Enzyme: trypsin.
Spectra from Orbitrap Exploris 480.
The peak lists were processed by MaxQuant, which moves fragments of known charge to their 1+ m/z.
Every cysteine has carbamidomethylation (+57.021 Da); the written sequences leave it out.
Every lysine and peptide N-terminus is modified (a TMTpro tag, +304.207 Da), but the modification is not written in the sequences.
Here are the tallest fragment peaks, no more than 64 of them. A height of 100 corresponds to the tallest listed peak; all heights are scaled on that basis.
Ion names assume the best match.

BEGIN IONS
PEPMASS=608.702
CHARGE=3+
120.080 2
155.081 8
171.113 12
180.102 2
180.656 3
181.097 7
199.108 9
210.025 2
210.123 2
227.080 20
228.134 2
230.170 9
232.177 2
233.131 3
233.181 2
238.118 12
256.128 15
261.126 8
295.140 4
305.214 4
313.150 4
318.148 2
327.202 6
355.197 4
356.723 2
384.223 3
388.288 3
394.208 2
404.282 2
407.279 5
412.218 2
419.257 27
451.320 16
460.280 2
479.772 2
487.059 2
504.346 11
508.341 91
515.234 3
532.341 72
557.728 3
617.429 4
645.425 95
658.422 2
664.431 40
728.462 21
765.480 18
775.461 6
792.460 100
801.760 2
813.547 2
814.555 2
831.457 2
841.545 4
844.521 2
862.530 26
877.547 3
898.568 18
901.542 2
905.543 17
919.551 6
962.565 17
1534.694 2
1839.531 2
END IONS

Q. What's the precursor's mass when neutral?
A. Result 1823.084 Da; calc: (m/z − 1.00728) × 3.

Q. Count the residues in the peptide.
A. Residue count: 12.

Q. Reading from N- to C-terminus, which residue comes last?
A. K (lysine).

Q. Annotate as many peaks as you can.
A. 451.320 is y1 +K, 508.341 is y2 +G, 664.431 is y4 +GV, 765.480 is y5 +T, 862.530 is y6 +P, 919.551 is y7 +G, 460.280 is y7++, 419.257 is b1 +N, 532.341 is b2 +I, 645.425 is b3 +L, 792.460 is b4 +M(+15.99), 905.543 is b5 +I, 962.565 is b6 +G, 844.521 is y6-H2O, 901.542 is y7-H2O, 728.462 is b4-CH4SO, 841.545 is b5-CH4SO, 898.568 is b6-CH4SO, 504.346 is a2, 617.429 is a3, 877.547 is a5, 155.081 is internal GP, 171.113 is internal IG, 181.097 is internal PT-H2O, 199.108 is internal PT, 233.131 is internal LM(+15.99)-CO, 238.118 is internal GPT-H2O, 256.128 is internal GPT, 261.126 is internal LM(+15.99), 313.150 is internal GPTG, 318.148 is internal M(+15.99)IG, 355.197 is internal PTGV, 412.218 is internal PTGVG, 305.214 is cleaved tag

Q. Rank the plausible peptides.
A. NILM(+15.99)IGPTGVGK
Certainty: secure

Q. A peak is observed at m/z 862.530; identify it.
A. m/z 862.530 = y6; the last 6 residues (PTGVGK), charge 1+.

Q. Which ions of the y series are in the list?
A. y1, y2, y4, y5, y6 and y7.